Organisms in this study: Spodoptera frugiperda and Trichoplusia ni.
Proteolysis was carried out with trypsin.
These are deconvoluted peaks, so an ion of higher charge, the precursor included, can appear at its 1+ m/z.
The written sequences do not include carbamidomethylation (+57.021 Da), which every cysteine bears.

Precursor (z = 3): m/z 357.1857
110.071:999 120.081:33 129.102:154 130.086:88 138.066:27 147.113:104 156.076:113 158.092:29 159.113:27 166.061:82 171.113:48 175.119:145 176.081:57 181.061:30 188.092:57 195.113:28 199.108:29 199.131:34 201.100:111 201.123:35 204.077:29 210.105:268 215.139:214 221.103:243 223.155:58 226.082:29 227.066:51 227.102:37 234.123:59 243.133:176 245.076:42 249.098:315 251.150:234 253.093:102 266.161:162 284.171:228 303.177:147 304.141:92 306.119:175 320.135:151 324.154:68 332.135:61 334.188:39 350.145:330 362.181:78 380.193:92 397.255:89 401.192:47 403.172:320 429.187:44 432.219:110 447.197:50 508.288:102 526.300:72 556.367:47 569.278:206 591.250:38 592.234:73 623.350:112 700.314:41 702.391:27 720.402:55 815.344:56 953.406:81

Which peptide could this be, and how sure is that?
(pyro)-QHTPPELHK (very high)

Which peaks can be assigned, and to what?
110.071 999 immonium H
120.081 33 ?
129.102 154 y1-H2O
130.086 88 y1-NH3
138.066 27 ?
147.113 104 y1
156.076 113 ?
158.092 29 ?
159.113 27 ?
166.061 82 ?
171.113 48 int. TP-CO
175.119 145 ?
176.081 57 ?
181.061 30 ?
188.092 57 ?
195.113 28 int. PP
199.108 29 int. TP
199.131 34 y3^2
201.100 111 ?
201.123 35 ?
204.077 29 ?
210.105 268 ?
215.139 214 int. EL-CO
221.103 243 a2
223.155 58 int. LH-CO
226.082 29 ?
227.066 51 ?
227.102 37 int. PE
234.123 59 ?
243.133 176 int. EL
245.076 42 ?
249.098 315 b2
251.150 234 int. LH
253.093 102 ?
266.161 162 y2-H2O
284.171 228 y2
303.177 147 y5-H2O^2
304.141 92 ?
306.119 175 ?
320.135 151 ?
324.154 68 int. PPE
332.135 61 b3-H2O
334.188 39 ?
350.145 330 b3
362.181 78 int. ELH-H2O
380.193 92 int. ELH
397.255 89 y3
401.192 47 ?
403.172 320 ?
429.187 44 b4-H2O
432.219 110 ?
447.197 50 b4
508.288 102 y4-H2O
526.300 72 y4
556.367 47 ?
569.278 206 ?
591.250 38 ?
592.234 73 ?
623.350 112 y5
700.314 41 ?
702.391 27 y6-H2O
720.402 55 y6
815.344 56 ?
953.406 81 ?